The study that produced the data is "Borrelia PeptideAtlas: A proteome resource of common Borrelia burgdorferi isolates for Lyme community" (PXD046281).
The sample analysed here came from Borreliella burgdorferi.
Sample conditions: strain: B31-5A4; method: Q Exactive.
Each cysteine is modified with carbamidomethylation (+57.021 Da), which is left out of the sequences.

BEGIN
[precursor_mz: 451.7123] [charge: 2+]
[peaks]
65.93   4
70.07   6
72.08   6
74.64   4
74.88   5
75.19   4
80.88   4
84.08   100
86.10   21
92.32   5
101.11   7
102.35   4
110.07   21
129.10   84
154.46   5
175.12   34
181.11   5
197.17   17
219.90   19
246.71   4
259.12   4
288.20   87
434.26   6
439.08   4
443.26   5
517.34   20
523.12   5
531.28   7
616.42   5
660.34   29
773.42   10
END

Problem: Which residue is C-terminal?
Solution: Arginine, i.e. R.

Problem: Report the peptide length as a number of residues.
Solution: 7 residues long.

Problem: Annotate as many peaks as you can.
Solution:
mz,ion
86.10,Imm-L/I
175.12,y1
288.20,y2
531.28,y4
660.34,y5

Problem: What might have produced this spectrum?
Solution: (ac)-EAEENLR
Match confidence: 99%
Runners-up: none

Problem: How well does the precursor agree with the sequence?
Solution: From the calculated m/z, 451.7143, an error of -4.5 ppm follows.

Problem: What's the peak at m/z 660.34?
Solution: For m/z 660.34, the assignment is y5: the last 5 residues (EENLR), charge 1+.